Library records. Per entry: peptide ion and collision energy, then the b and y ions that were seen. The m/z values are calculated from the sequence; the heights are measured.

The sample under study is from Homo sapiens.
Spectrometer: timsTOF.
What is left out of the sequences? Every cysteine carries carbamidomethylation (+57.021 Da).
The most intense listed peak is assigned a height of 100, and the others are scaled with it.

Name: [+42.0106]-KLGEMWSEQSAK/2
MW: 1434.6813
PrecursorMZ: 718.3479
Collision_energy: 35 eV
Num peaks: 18
218.150 82 y2
284.197 54 b2
305.182 100 y3
433.241 42 y4
470.261 26 b4
562.283 55 y5
601.301 50 b5
649.315 98 y6
787.381 30 b6
835.394 28 y7
874.413 32 b7
966.435 34 y8
1095.478 30 y9
1131.514 56 b9
1152.499 67 y10
1218.546 44 b10
1265.583 55 y11
1289.583 36 b11

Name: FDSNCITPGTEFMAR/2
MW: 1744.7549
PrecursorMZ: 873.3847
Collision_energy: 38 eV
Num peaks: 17
263.103 71 b2
377.197 51 y3
464.178 54 b4
524.265 25 y4
624.208 82 b5
653.308 41 y5
737.292 53 b6
754.355 57 y6
811.377 43 y7
838.340 59 b7
908.429 96 y8
935.393 51 b8
1009.477 100 y9
1093.462 28 b10
1122.561 58 y10
1282.592 21 y11
1396.635 31 y12

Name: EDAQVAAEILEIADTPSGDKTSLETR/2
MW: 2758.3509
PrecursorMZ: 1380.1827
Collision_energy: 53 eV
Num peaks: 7
276.167 50 y2
405.209 100 y3
814.358 40 b8
1093.548 36 y10
1282.652 37 b12
1291.649 57 y12
1468.717 23 b14

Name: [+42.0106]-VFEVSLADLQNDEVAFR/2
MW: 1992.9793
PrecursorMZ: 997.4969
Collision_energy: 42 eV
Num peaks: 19
322.187 69 y2
393.224 100 y3
418.197 65 b3
492.293 52 y4
517.266 90 b4
604.298 62 b5
621.336 76 y5
717.382 21 b6
736.362 30 y6
788.419 49 b7
850.405 27 y7
903.446 41 b8
978.464 18 y8
1016.530 27 b9
1091.548 34 y9
1206.575 35 y10
1277.612 26 y11
1373.658 52 b12
1502.701 35 b13

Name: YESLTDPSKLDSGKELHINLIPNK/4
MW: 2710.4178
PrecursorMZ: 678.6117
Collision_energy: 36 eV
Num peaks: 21
261.156 78 y2
358.208 100 y3
380.145 57 b3
471.293 36 y4
474.785 56 y8(2+)
584.377 52 y5
594.277 50 b5
595.848 79 y10(2+)
698.420 27 y6
709.304 68 b6
731.922 57 y13(2+)
789.436 31 y14(2+)
811.504 24 y7
845.978 70 y15(2+)
953.541 45 y17(2+)
1002.068 31 y18(2+)
1007.510 38 b18(2+)
1021.484 36 b9
1059.581 35 y19(2+)
1110.105 37 y20(2+)
1177.616 35 b21(2+)

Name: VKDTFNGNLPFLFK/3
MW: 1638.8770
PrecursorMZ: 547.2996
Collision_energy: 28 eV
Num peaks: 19
294.181 21 y2
296.160 23 b5(2+)
326.197 45 y5(2+)
382.739 40 y6(2+)
407.265 36 y3
444.245 33 b4
495.256 37 b9(2+)
525.293 22 y9(2+)
554.334 22 y4
591.314 27 b5
617.317 38 b11(2+)
651.386 100 y5
705.357 15 b6
762.378 18 b7
764.471 39 y6
770.912 27 y13(2+)
876.421 28 b8
878.513 20 y7
935.535 31 y8

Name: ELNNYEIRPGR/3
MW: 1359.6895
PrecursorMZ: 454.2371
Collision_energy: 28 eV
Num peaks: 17
299.693 19 y5(2+)
329.193 10 y3
357.177 8 b3
364.214 29 y6(2+)
445.746 45 y7(2+)
485.294 6 y4
502.767 100 y8(2+)
559.789 78 y9(2+)
565.285 13 b9(2+)
598.378 8 y5
616.331 10 y10(2+)
634.283 5 b5
727.421 13 y6
890.484 12 y7
1004.527 12 y8
1032.511 4 b8
1118.570 8 y9

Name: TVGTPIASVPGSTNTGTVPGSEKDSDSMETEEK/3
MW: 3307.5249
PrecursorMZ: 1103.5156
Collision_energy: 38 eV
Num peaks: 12
359.193 59 b4
405.198 17 y3
456.245 41 b5
569.329 31 b6
640.366 16 b7
727.398 100 b8
826.467 16 b9
1242.040 43 y24(2+)
1291.574 16 y25(2+)
1335.090 42 y26(2+)
1370.609 35 y27(2+)
1475.677 21 y29(2+)

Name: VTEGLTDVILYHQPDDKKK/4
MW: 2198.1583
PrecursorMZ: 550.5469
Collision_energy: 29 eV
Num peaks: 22
201.123 71 b2
275.208 41 y2
330.166 78 b3
387.187 49 b4
403.303 64 y3
498.267 67 y8(2+)
518.330 79 y4
579.799 68 y9(2+)
601.319 35 b6
636.341 94 y10(2+)
692.883 70 y11(2+)
716.346 93 b7
730.409 75 y6
799.930 39 y13(2+)
815.415 54 b8
841.425 52 b15(2+)
850.454 100 y14(2+)
858.468 46 y7
935.507 46 y16(2+)
995.527 25 y8
1000.028 67 y17(2+)
1158.590 34 y9

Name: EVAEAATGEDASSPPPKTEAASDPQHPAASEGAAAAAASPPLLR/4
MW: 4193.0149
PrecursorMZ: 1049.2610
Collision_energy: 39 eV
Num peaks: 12
571.272 27 b6
595.393 100 y5
682.425 52 y6
753.462 35 y7
824.499 38 y8
858.384 28 b9
895.536 24 y9
992.024 31 y21(2+)
1005.469 41 b21(2+)
1128.572 44 y24(2+)
1164.091 21 y25(2+)
1219.054 13 b25(2+)